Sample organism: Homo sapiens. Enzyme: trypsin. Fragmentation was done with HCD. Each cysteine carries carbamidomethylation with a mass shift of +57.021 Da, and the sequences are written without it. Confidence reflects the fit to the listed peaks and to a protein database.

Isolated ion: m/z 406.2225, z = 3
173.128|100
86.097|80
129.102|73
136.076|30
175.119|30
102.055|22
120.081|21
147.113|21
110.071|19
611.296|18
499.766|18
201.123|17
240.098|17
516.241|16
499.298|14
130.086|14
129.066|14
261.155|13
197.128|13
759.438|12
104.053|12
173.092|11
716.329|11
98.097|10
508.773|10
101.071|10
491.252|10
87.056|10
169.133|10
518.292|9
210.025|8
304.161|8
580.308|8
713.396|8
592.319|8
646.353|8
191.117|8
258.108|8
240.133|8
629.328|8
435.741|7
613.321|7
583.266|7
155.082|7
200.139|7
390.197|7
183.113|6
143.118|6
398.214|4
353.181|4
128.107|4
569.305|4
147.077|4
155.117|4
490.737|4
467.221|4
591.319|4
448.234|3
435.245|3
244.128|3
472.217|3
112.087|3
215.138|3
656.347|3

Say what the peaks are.
y1 +K	147.11
y2 +N	261.16
y3 +E	390.20
y4 +K	518.29
y5 +Q	646.35
y6 +L	759.44
y8++ +EQ	508.77
b2 +SL	201.12
y1-H2O	129.10
y1-NH3	130.09
y2-NH3	244.13
y5-NH3	629.33
y7-H2O++	435.25
y7-NH3++	435.74
y8-H2O++	499.77
b2-H2O	183.11
a2	173.13
L/I immonium	86.10
N immonium	87.06
Q immonium	101.07
E immonium	102.06

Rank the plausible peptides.
SLEQLQKENK (prob. 99%)

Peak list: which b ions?
b2.

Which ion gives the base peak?
The annotation at m/z 173.128 is a2, which stands for the first 2 residues (SL), charge 1+, minus CO.

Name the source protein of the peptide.
Nuclear mitotic apparatus protein 1 (NUMA1, Q14980), residues 1637 to 1646.